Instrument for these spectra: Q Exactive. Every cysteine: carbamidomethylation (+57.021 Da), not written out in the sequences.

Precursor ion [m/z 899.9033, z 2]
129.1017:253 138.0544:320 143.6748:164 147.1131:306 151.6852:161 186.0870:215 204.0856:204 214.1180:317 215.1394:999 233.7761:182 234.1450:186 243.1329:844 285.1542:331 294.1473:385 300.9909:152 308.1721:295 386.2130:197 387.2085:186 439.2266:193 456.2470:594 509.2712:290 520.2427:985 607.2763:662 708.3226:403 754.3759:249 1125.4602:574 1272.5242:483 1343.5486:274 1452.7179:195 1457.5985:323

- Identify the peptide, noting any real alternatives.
  EIVNAFCQETSPEM(ox)K, very strong, 99%

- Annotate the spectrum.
  129.1017  y1-H2O
147.1131  y1
186.0870  int(NA)
214.1180  int(VN)
215.1394  a2
243.1329  b2
285.1542  int(VNA)
294.1473  y2
456.2470  b4
509.2712  b5-H2O
520.2427  y4
607.2763  y5
708.3226  y6
1125.4602  y9
1272.5242  y10
1343.5486  y11
1457.5985  y12

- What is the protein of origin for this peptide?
  Fanconi anemia group D2 protein (FANCD2, Q9BXW9), residues 795 to 809.

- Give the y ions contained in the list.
  y1, y2, y4, y5, y6, y9, y10, y11 and y12.

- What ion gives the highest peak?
  It is a2 at m/z 215.1394: the first 2 residues (EI), charge 1+, minus CO.

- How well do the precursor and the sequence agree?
  The mass error is +0.4 ppm, as the calculated m/z is 899.9029.